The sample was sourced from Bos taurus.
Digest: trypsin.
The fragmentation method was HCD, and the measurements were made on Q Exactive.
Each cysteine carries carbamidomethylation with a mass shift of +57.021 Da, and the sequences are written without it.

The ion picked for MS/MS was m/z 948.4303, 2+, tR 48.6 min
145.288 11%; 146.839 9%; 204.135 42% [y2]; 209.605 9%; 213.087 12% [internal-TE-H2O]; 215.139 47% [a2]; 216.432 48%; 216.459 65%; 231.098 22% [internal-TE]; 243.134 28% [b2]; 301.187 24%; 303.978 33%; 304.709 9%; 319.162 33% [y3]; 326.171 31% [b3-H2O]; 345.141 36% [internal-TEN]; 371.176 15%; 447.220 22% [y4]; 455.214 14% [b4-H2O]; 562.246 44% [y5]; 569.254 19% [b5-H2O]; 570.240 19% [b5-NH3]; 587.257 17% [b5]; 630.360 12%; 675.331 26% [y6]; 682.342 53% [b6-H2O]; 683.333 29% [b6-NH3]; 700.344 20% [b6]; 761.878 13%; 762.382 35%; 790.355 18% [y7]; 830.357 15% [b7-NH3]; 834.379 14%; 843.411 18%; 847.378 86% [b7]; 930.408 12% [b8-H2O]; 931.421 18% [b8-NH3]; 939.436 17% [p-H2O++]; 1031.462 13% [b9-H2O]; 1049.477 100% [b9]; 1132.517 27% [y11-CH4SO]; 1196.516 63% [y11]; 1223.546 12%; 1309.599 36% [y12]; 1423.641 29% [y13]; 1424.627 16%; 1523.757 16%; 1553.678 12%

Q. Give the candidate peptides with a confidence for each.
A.
1. EITENLM[Oxidation]TTGDLDQDGK | 99%

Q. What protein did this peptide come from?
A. Lymphocyte cytosolic protein 1 (LCP1, A0A3Q1LSN0), residues 52 to 68.

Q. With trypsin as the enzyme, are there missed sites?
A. None.

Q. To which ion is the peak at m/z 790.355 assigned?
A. That peak, m/z 790.355, is y7: the last 7 residues (DLDQDGK), charge 1+.

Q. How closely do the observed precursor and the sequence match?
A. The deviation from the calculated m/z of 948.4306 is -0.3 ppm.